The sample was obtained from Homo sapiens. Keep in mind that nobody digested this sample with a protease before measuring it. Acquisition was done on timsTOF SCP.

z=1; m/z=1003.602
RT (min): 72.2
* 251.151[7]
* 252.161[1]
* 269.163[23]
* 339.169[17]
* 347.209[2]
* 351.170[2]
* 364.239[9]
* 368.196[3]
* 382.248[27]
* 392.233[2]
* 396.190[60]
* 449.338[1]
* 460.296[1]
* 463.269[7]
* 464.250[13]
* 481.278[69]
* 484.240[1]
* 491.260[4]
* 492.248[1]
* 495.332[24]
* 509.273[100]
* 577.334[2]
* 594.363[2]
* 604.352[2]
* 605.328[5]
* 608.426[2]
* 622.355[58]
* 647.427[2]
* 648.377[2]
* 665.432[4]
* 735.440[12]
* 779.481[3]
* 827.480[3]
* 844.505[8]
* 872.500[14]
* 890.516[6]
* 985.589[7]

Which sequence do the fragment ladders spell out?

With a charge of 1+, the precursor at m/z 1003.602 amounts to 1002.595 Da as a neutral molecule.

y ions: C-terminus first, starting mass water plus a proton (19.018):
y2 269.163: +250.145 = possibly H + L/I (order not shown)
y3 382.248: +113.085 = L/I
y4 495.332: +113.084 = L/I
y5 608.426: +113.094 = L/I
y6 665.432: +57.006 = G
y7 779.481: +114.049 = N
From the last y ion up to MH+: 224.12 = a gap that this step does not resolve

Start at 1.007 (a proton) and follow the b series from the N-terminus:
b 339.169: +338.162 = a gap that this step does not resolve
b 396.190: +57.021 = G
b 509.273: +113.083 = L/I
b 622.355: +113.082 = L/I
b 735.440: +113.085 = L/I
b 872.500: +137.060 = H
Delta mass, final b ion to full peptide (MH+ minus water): 113.09 = L/I

Reading, N- to C-terminus: <224.12>NGLLLHL (unresolved stretches are given as masses). Each L may be isoleucine.

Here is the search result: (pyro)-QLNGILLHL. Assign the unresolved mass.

(pyro)-QL accounts for the 224.12 gap (calc. 224.116).
The whole peptide comes to 1002.586 Da, against 1002.595 measured.

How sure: 99%
Assignments: 251.151 [y2-H2O+], 269.163 [y2+], 339.169 [b3+], 364.239 [y3-H2O+], 368.196 [a4+], 382.248 [y3+], 396.190 [b4+], 481.278 [a5+], 491.260 [b5-H2O+], 492.248 [b5-NH3+], 495.332 [y4+], 509.273 [b5+], 594.363 [a6+], 604.352 [b6-H2O+], 605.328 [b6-NH3+], 608.426 [y5+], 622.355 [b6+], 665.432 [y6+], 735.440 [b7+], 779.481 [y7+], 844.505 [a8+], 872.500 [b8+], 985.589 [prec-H2O+]